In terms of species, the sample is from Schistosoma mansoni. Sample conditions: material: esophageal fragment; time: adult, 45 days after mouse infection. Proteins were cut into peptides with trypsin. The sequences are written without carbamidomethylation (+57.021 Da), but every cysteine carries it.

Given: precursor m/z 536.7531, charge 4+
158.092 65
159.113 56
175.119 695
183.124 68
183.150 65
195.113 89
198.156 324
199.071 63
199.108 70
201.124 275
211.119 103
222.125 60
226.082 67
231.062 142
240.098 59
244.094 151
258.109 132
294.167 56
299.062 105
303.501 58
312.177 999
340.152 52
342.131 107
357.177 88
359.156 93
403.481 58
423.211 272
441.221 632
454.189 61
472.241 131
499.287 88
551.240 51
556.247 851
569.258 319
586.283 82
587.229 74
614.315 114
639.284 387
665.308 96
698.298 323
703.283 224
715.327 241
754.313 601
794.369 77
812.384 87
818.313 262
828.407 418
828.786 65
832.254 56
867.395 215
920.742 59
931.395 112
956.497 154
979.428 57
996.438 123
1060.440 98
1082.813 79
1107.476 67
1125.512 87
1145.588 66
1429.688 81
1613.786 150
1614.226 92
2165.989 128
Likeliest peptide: KDDLNELKQELDM(ox)DEHR 99%
Theoretical neutral mass: 2142.9852 Da
Share of listed intensity explained: 74%
Neutral mass: 2142.983 Da
Order taken from the database: K1-D3
Peak annotations: 158.09 y1-NH3, 175.12 y1, 226.08 internal NE-H2O, 231.06 internal DD, 240.10 internal QE-H2O, 244.09 internal NE, 258.11 internal QE, 294.17 y2-H2O, 312.18 y2, 342.13 b3-NH3, 357.18 internal LNE, 359.16 b3, 423.21 y3-H2O, 441.22 y3, 472.24 b4, 499.29 internal ELKQ, 556.25 y4, 569.26 b5-NH3, 586.28 b5, 639.28 y5-CH4SO, 698.30 b6-NH3, 703.28 y5, 715.33 b6, 754.31 y6-CH4SO, 818.31 y6, 828.41 b7, 867.40 y7-CH4SO, 931.40 y7, 956.50 b8, 996.44 y8-CH4SO, 1060.44 y8, 1429.69 y11